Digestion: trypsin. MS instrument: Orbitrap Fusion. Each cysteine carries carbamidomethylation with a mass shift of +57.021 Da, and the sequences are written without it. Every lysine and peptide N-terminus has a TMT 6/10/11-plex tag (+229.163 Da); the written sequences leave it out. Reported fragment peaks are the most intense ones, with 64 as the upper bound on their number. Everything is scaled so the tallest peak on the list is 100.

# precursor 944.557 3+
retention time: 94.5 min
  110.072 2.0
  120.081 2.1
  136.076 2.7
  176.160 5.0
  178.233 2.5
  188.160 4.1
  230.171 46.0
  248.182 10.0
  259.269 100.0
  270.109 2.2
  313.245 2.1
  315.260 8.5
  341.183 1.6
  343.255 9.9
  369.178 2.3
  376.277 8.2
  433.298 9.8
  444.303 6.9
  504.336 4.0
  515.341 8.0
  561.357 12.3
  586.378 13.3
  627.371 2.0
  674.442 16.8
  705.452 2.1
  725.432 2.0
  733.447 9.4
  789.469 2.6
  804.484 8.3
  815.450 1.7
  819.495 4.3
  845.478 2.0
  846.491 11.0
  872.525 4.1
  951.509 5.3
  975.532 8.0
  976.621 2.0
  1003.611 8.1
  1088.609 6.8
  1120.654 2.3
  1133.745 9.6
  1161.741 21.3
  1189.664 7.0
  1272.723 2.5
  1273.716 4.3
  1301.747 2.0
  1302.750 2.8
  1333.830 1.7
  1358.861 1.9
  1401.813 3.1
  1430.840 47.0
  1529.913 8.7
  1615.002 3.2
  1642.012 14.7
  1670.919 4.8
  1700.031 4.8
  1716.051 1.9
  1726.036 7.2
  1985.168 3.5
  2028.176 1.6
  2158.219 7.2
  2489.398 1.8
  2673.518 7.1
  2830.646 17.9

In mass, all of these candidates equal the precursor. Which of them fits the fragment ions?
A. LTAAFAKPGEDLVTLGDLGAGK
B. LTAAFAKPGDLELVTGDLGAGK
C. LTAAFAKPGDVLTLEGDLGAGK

Option: C; peptide: LTAAFAKPGDVLTLEGDLGAGK. Matched b and y ions by option: 18 for A, 20 for B and 26 for C.

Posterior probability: 0.99
Ion assignments: 120.081 immonium F, 230.171 intact tag, 270.109 int. PGD, 315.260 a1+, 343.255 b1+, 369.178 int. PGDV, 376.277 y1+, 433.298 y2+, 444.303 b2+, 504.336 y3+, 515.341 b3+, 561.357 y4+, 586.378 b4+, 627.371 int. KPGD, 674.442 y5+, 705.452 a5+, 733.447 b5+, 789.469 y6+, 804.484 b6+, 846.491 y7+, 872.525 b13++, 975.532 y8+, 1088.609 y9+, 1133.745 a7+, 1161.741 b7+, 1189.664 y10+, 1302.750 y11+, 1401.813 y12+, 1430.840 b10+, 1529.913 b11+, 1670.919 y15+, 1726.036 b13-H2O+, 2028.176 y16+, 2158.219 b17+, 2489.398 y21+